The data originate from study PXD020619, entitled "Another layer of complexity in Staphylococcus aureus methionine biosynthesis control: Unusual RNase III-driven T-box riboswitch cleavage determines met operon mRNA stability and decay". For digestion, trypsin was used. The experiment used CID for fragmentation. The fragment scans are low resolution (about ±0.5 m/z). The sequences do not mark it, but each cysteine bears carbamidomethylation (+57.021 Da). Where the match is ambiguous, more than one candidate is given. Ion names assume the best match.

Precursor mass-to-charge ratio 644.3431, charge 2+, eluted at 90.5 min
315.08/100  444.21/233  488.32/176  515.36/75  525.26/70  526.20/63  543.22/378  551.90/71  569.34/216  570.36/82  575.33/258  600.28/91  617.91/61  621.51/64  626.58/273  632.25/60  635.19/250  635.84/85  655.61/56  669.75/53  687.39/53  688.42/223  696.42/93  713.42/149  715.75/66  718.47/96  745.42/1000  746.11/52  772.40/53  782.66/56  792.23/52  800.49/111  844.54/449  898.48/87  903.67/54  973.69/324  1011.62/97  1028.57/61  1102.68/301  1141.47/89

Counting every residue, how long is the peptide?
Peptide length = 12 residues.

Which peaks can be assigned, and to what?
488.32 -> y4, 575.33 -> y5 +S, 688.42 -> y6 +L, 745.42 -> y7 +G, 844.54 -> y8 +V, 973.69 -> y9 +E, 1102.68 -> y10 +E, 551.90 -> y10^2+, 315.08 -> b3 +NAE, 444.21 -> b4 +E, 543.22 -> b5 +V, 600.28 -> b6 +G, 713.42 -> b7 +L, 800.49 -> b8 +S, 1028.57 -> b10 +DI, 1141.47 -> b11 +I, 525.26 -> b5-18, 696.42 -> b7-17, 898.48 -> b9-17, 515.36 -> a5, 772.40 -> a8, 635.19 -> parent-18^2+

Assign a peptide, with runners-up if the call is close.
NAEEVGLSDIIK
Assignment confidence: near certain

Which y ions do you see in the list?
y4, y5, y6, y7, y8, y9 and y10.

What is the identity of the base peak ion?
mz=745.42; ion=y7; description=the last 7 residues (GLSDIIK), charge 1+

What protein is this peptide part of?
Uncharacterized protein (NWMN_1354, A0A0H3KCS1), residues 269 to 280.